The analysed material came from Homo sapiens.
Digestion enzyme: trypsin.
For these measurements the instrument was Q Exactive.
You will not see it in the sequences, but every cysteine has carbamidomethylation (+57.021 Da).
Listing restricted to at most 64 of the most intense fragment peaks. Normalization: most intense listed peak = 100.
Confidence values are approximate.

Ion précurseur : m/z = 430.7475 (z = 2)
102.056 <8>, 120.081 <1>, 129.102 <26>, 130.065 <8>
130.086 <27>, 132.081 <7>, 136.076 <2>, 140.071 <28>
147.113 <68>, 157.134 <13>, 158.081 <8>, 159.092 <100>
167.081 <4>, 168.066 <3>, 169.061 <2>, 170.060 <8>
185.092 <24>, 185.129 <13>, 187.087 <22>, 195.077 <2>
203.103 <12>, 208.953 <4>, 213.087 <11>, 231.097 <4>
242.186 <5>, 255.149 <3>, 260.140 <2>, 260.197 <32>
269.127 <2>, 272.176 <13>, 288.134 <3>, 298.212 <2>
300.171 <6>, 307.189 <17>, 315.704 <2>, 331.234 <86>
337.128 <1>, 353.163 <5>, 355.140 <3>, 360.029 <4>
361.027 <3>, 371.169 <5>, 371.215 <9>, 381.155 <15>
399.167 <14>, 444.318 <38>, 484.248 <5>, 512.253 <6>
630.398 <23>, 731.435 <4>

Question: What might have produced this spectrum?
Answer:
* ETWIALK: very strong, 99%

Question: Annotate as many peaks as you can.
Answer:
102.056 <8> [a1], 120.081 <1> [n/a], 129.102 <26> [y1-18], 130.065 <8> [n/a]
130.086 <27> [y1-17], 132.081 <7> [n/a], 136.076 <2> [n/a], 140.071 <28> [n/a]
147.113 <68> [y1], 157.134 <13> [IA-28 internal], 158.081 <8> [n/a], 159.092 <100> [immonium W]
167.081 <4> [n/a], 168.066 <3> [n/a], 169.061 <2> [n/a], 170.060 <8> [n/a]
185.092 <24> [n/a], 185.129 <13> [IA internal], 187.087 <22> [n/a], 195.077 <2> [n/a]
203.103 <12> [a2], 208.953 <4> [n/a], 213.087 <11> [b2-18], 231.097 <4> [b2]
242.186 <5> [y2-18], 255.149 <3> [n/a], 260.140 <2> [TW-28 internal], 260.197 <32> [y2]
269.127 <2> [n/a], 272.176 <13> [WI-28 internal], 288.134 <3> [TW internal], 298.212 <2> [IAL internal]
300.171 <6> [WI internal], 307.189 <17> [y5-17^2+], 315.704 <2> [y5^2+], 331.234 <86> [y3]
337.128 <1> [n/a], 353.163 <5> [n/a], 355.140 <3> [n/a], 360.029 <4> [n/a]
361.027 <3> [n/a], 371.169 <5> [n/a], 371.215 <9> [n/a], 381.155 <15> [n/a]
399.167 <14> [b3-18], 444.318 <38> [y4], 484.248 <5> [n/a], 512.253 <6> [b4-18]
630.398 <23> [y5], 731.435 <4> [n/a]

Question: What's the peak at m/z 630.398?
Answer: The ion observed at m/z 630.398 is y5. It represents the last 5 residues (WIALK), charge 1+.

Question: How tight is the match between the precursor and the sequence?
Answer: m/z calculated: 430.7475. Resulting error: +0.1 ppm.